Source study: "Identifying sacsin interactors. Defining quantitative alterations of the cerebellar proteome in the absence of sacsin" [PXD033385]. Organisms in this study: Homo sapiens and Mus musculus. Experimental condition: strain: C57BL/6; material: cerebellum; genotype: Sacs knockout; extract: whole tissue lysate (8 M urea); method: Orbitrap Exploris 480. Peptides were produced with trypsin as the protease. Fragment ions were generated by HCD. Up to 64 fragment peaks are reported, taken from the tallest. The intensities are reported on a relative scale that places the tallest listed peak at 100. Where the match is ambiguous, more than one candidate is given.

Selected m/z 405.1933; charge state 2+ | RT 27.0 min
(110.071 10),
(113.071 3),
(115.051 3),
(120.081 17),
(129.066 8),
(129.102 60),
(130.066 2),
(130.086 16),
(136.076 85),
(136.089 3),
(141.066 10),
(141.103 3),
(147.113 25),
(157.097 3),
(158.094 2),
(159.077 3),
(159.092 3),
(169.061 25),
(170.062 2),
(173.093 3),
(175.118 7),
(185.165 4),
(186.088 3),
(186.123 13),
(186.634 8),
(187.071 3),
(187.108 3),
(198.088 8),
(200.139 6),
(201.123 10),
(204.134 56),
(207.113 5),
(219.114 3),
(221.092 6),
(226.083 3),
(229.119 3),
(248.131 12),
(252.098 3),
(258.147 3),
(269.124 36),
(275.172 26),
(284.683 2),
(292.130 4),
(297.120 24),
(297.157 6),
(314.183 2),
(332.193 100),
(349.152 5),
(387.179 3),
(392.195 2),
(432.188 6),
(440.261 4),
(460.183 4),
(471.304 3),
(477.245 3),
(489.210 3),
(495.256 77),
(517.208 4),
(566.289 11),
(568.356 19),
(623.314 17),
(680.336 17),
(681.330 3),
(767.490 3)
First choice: EGGAYGAGK
ID confidence: 99%
PTMs: none
Chemical formula: C34H52N10O13
Monoisotopic mass: 808.3715 Da
Cleavages seen: 8 of 8
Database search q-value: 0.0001
Residues the ladder does not order: none
Matched peaks: int. GG (115.051), int. GA (129.066), y(1)-H2O (129.102), y(1)-NH3 (130.086), Y immonium (136.076), y(1) (147.113), a(2) (159.077), b(2)-H2O (169.061), b(2)-H2O M+1 (170.062), int. GGA (186.088), y(2)-H2O (186.123), b(2) (187.071), y(2)-NH3 (187.108), y(2) (204.134), int. YG (221.092), b(3)-H2O (226.083), y(5)^2 (248.131), y(3)-NH3 (258.147), y(3) (275.172), int. GAY (292.130), b(4)-H2O (297.120), y(4)-H2O (314.183), y(4) (332.193), int. GGAY (349.152), b(5)-H2O (460.183), y(5) (495.256), b(6)-H2O (517.208), y(6) (566.289), y(7) (623.314), y(8) (680.336)